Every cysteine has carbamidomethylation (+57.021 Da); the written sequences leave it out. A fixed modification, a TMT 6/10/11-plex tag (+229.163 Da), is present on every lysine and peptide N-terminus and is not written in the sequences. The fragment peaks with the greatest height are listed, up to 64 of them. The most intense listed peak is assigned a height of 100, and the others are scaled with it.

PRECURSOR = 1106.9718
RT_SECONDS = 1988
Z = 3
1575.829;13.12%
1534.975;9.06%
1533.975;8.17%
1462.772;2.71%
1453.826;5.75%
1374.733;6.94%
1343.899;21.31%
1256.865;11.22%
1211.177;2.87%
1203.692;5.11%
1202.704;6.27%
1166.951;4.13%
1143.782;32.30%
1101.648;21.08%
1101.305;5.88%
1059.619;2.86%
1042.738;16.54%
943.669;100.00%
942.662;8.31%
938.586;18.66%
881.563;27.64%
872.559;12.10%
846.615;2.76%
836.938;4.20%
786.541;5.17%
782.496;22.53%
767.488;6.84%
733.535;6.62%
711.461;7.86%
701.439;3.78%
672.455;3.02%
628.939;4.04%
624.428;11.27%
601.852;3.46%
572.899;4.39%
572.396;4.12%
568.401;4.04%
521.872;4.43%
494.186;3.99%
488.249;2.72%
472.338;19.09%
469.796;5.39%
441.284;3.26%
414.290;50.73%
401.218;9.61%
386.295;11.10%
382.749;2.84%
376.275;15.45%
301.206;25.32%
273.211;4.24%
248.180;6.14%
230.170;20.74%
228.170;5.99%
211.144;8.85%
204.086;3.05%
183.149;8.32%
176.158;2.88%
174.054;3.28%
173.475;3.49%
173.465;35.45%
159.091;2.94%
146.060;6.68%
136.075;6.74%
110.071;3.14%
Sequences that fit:
  AIPLSAVGYTGDSNPLW[+3.9949]SITVPLKK | 90%
Mass error: -8.2 ppm
Share of listed intensity explained: 82%
Species: Chaetomium thermophilum
Precursor neutral mass: 3317.894 Da
Residues whose order the peaks leave open: P3-L4, G11-D12, S13-N14, P15-L16
Ion assignments: 943.669 y4 | 414.290 b2 | 1143.782 y6 | 881.563 b7 | 301.206 b1 | 782.496 b6 | 1343.899 y8 | 1101.648 b9 | 230.170 intact tag | 472.338 y4++ | 938.586 b8 | 1042.738 y5 | 376.275 y1 | 1575.829 b14 | 872.559 y11++ | 624.428 b4 | 1256.865 y7 | 386.295 a2 | 401.218 int(PLW[+3.9949]) | 1534.975 y9 isotope | 211.144 int(IP) | 183.149 int(IP-CO) | 1533.975 y9 | 711.461 b5 | 1374.733 b12 | 767.488 y9++ | 136.075 Y immonium | 733.535 y2 | 1202.704 b10 | 1101.305 precursor-NH3+++ | 521.872 y5++ | 572.899 y6++ isotope | 273.211 a1 | 572.396 y6++ | 628.939 y7++ | 568.401 int(PLK) | 672.455 y8++ | 159.091 W immonium | 1211.177 y18-NH3++ | 846.615 y3 | 488.249 int(PLW[+3.9949]S)

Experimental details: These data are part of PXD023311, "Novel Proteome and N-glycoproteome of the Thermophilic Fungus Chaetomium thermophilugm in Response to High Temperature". The sample comes from Thermochaetoides thermophila. Experimental condition: strain: CGMCC 3.17990; material: mycelium; medium: CCM medium; time: 3 days growth; temperature: 30, 50 and 55 °C mixed in one TMT set; fraction: 16. Peptides were generated by digestion with trypsin. These are HCD spectra acquired on Q Exactive Plus.